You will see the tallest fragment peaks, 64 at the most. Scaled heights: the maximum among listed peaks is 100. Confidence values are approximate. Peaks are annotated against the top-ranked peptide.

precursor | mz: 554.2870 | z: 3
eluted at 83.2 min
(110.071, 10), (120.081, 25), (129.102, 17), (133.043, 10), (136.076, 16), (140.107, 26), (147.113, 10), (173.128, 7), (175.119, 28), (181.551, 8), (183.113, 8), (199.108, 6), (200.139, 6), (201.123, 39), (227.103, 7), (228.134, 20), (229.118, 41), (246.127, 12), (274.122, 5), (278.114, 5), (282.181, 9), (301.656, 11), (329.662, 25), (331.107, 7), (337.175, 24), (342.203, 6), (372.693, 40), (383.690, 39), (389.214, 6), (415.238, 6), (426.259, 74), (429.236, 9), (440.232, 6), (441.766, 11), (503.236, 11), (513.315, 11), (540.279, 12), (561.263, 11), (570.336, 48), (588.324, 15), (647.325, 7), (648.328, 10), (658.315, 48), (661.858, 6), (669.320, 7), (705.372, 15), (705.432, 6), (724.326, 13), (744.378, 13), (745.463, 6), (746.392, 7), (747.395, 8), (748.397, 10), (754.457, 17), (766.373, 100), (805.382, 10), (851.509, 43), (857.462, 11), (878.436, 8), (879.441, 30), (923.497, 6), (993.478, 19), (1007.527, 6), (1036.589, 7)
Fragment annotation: 133.043 is Imm-C(cam) | 136.076 is Imm-Y | 175.119 is y1 | 278.114 is int. YGG | 331.107 is b3-H2O | 426.259 is y7²⁺ | 513.315 is y4 | 570.336 is y5 | 754.457 is y6 | 851.509 is y7 | 1036.589 is y10
Leading candidate: STC[Carbamidomethyl]IYGGAPK[Propionyl]GPQIR - 40%

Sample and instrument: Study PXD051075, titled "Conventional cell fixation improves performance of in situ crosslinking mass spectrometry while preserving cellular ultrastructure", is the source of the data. The study covers Escherichia coli and Homo sapiens. Experimental condition: strain: A549; material: cells; treatment: 4% formaldehyde fixation; dose: 1 mM labeling reagent; time: 30 min labeling; medium: Ham's F-12K with 10% FBS. Enzyme used for proteolysis: trypsin. Mass spectrometer: Orbitrap Eclipse. Fragmentation method: HCD.